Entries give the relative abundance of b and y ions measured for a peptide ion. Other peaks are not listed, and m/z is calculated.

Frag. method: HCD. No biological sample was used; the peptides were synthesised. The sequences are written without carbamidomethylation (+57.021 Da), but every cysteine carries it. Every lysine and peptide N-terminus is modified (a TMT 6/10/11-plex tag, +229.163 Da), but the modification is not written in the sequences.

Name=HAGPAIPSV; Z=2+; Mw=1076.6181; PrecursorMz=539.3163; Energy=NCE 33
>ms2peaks
    {205.118, 10} = y2
    {296.674, 4} = b4++
    {302.171, 100} = y3
    {332.192, 44} = b5++
    {367.229, 7} = b1
    {388.734, 13} = b6++
    {415.255, 2} = y4
    {437.261, 1} = b7++
    {438.266, 8} = b2
    {495.288, 9} = b3
    {663.378, 33} = b5
    {776.462, 63} = b6

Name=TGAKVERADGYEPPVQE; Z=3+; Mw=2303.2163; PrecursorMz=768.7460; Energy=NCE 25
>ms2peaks
    {148.060, 4} = y1
    {276.119, 26} = y2
    {472.240, 6} = y4
    {522.826, 2} = b6++
    {569.293, 64} = y5
    {693.909, 34} = b9++
    {722.420, 1} = b10++
    {803.951, 8} = b11++
    {868.473, 100} = b12++
    {916.999, 10} = b13++
    {918.420, 2} = y8
    {965.525, 4} = b14++
    {1015.060, 53} = b15++
    {1079.089, 2} = b16++

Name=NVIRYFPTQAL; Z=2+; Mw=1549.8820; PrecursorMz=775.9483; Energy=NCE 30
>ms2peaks
    {132.102, 7} = y1
    {203.139, 7} = y2
    {331.198, 5} = y3
    {344.213, 15} = b1
    {432.245, 1} = y4
    {438.269, 2} = b5++
    {443.282, 15} = b2
    {511.803, 17} = b6++
    {529.298, 23} = y5
    {556.366, 7} = b3
    {560.329, 10} = b7++
    {610.853, 15} = b8++
    {674.882, 100} = b9++
    {676.366, 5} = y6
    {710.401, 80} = b10++
    {712.467, 5} = b4
    {875.530, 3} = b5
    {995.531, 5} = y8
    {1022.598, 15} = b6
    {1108.615, 8} = y9
    {1207.683, 6} = y10
    {1220.699, 9} = b8
    {1348.757, 4} = b9

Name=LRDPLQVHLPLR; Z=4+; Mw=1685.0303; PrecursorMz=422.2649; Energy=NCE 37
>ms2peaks
    {175.119, 37} = y1
    {193.132, 7} = y3++
    {250.181, 6} = b2++
    {288.203, 7} = y2
    {307.695, 26} = b3++
    {318.203, 3} = y5++
    {343.254, 2} = b1
    {356.221, 6} = b4++
    {385.256, 77} = y3
    {412.763, 17} = b5++
    {476.793, 100} = b6++
    {498.340, 24} = y4
    {526.327, 22} = b7++
    {594.856, 7} = b8++
    {614.382, 5} = b3
    {635.399, 10} = y5
    {734.467, 2} = y6
    {824.519, 5} = b5
    {862.526, 3} = y7
    {952.578, 19} = b6
    {1051.646, 6} = b7

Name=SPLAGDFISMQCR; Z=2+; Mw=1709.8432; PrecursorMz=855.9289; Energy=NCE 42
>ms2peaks
    {175.119, 54} = y1
    {317.202, 100} = b1
    {335.150, 16} = y2
    {414.255, 4} = b2
    {463.208, 14} = y3
    {527.339, 36} = b3
    {594.249, 13} = y4
    {598.376, 22} = b4
    {655.398, 8} = b5
    {681.281, 20} = y5
    {770.425, 98} = b6
    {794.365, 10} = y6
    {917.493, 34} = b7
    {941.433, 79} = y7
    {1030.577, 8} = b8
    {1056.460, 4} = y8
    {1113.482, 15} = y9
    {1117.609, 6} = b9
    {1184.519, 17} = y10
    {1297.603, 7} = y11
    {1394.656, 22} = y12
    {1536.739, 3} = b12

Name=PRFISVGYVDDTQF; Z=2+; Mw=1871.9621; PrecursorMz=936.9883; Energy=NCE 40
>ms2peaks
    {166.086, 33} = y1
    {294.145, 15} = y2
    {483.324, 21} = b2
    {493.803, 100} = b7++
    {575.335, 55} = b8++
    {624.869, 21} = b9++
    {630.393, 11} = b3
    {682.382, 67} = b10++
    {739.896, 76} = b11++
    {743.477, 10} = b4
    {830.509, 23} = b5
    {929.577, 23} = b6
    {986.598, 95} = b7
    {1149.662, 37} = b8
    {1363.757, 25} = b10
    {1478.784, 33} = b11

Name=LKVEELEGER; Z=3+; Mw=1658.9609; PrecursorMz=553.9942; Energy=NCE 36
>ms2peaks
    {175.119, 66} = y1
    {304.162, 2} = y2
    {343.254, 11} = b1
    {350.760, 26} = b2++
    {361.183, 52} = y3
    {400.294, 20} = b3++
    {464.815, 43} = b4++
    {490.226, 3} = y4
    {529.337, 95} = b5++
    {585.879, 56} = b6++
    {603.310, 27} = y5
    {650.400, 100} = b7++
    {659.364, 44} = y9++
    {678.911, 54} = b8++
    {732.352, 20} = y6
    {743.432, 71} = b9++
    {861.395, 16} = y7
    {960.463, 18} = y8
    {1299.792, 2} = b7

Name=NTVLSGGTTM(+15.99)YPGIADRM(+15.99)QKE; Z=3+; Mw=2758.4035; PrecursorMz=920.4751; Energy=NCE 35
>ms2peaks
    {344.213, 67} = b1
    {445.261, 89} = b2
    {468.760, 23} = y5++
    {505.318, 16} = y2
    {544.329, 100} = b3
    {618.334, 1} = y8++
    {633.377, 14} = y3
    {657.413, 71} = b4
    {695.372, 10} = y10++
    {744.445, 31} = b5
    {776.903, 2} = y11++
    {780.412, 2} = y4
    {801.467, 12} = b6
    {858.488, 17} = b7
    {936.513, 2} = y5
    {959.536, 14} = b8
    {1060.584, 10} = b9
    {1108.548, 1} = y18++
    {1122.578, 1} = y7
    {1207.619, 3} = b10
    {1208.606, 2} = y20++
    {1306.682, 4} = b20++
    {1389.736, 2} = y10

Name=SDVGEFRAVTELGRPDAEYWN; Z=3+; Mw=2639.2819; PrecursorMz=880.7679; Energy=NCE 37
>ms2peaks
    {133.061, 11} = y1
    {317.202, 12} = b1
    {319.140, 20} = y2
    {432.229, 84} = b2
    {510.769, 36} = b7++
    {531.298, 17} = b3
    {546.288, 6} = b8++
    {588.319, 23} = b4
    {595.822, 8} = b9++
    {646.346, 6} = b10++
    {710.867, 42} = b11++
    {717.362, 100} = b5
    {767.409, 12} = b12++
    {795.920, 11} = b13++
    {864.430, 14} = b6
    {873.970, 9} = b14++
    {894.363, 6} = y7
    {922.497, 3} = b15++
    {962.471, 34} = y16++
    {980.010, 6} = b16++
    {1055.503, 3} = y18++
    {1080.050, 6} = b18++
    {1105.037, 19} = y19++
    {1107.485, 3} = y9
    {1161.582, 6} = b19++
    {1162.551, 5} = y20++
    {1220.569, 8} = y10
    {1349.612, 3} = y11
    {1450.660, 3} = y12